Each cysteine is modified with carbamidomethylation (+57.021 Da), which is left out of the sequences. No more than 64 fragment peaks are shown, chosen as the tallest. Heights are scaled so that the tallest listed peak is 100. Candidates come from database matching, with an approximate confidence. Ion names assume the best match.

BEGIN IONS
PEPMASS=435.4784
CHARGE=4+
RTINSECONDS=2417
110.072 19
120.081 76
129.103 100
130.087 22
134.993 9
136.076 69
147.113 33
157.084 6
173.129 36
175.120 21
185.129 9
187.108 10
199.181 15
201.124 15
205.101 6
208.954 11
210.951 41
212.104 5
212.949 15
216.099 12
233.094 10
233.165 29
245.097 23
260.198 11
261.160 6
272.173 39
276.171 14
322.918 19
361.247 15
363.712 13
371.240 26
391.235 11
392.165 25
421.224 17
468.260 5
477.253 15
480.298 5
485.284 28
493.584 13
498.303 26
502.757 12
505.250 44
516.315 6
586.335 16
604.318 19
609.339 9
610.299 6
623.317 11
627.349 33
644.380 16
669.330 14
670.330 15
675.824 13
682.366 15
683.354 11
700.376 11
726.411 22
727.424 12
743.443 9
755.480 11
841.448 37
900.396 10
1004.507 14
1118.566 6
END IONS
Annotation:
147.113: y1
260.198: y2
361.247: y3
498.303: y4
627.349: y5
726.411: y6
363.712: y6(2+)
841.448: y7
421.224: y7(2+)
1004.507: y8
502.757: y8(2+)
610.299: y10(2+)
675.824: y11(2+)
493.584: y12(3+)
261.160: b2
129.103: y1-H2O
130.087: y1-NH3
480.298: y4-H2O
609.339: y5-H2O
604.318: b5-NH3
233.165: a2
205.101: internal MT-CO
216.099: internal TN
233.094: internal MT
110.072: imm H
120.081: imm F
136.076: imm Y
ID: FIKMTNYDVEHTIK (almost certain)
Modifications: none | Formula: C79H123N19O23S | Explained intensity: 52% | Protein: Annexin A6 (ANXA6, P08133) | Species: Homo sapiens

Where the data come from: The sample comes from Homo sapiens. Fragmentation method: HCD.